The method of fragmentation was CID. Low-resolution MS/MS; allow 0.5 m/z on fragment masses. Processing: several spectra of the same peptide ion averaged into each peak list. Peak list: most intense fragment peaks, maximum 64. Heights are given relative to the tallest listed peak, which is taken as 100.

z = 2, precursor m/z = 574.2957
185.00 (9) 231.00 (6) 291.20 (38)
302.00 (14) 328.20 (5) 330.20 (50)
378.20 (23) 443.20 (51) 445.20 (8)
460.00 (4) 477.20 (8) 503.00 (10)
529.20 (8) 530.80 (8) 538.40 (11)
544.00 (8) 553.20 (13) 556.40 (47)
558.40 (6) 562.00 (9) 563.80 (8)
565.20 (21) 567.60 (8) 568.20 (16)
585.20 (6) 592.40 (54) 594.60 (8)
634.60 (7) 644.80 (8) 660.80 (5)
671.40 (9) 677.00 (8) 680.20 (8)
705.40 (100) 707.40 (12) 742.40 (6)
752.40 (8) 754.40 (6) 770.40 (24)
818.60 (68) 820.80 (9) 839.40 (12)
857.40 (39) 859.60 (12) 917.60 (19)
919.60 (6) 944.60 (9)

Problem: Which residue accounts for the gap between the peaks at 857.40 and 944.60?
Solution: Gap: 87.20 | Match: serine (S) | Residue mass: 87.03

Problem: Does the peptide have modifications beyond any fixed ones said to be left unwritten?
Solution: No reportable modification.

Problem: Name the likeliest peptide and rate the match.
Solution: DDVILDVSSGK
Match probability: 0.99

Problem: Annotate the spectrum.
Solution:
b2: 231.00
y3: 291.20
b3: 330.20
y4: 378.20
b4: 443.20
y5: 477.20
b5-H2O: 538.40
b5: 556.40
parent-H2O^2: 565.20
y6: 592.40
b6: 671.40
y7: 705.40
a7: 742.40
b7-H2O: 752.40
b7: 770.40
y8: 818.60
b8-H2O: 839.40
b8: 857.40
y9: 917.60
b9: 944.60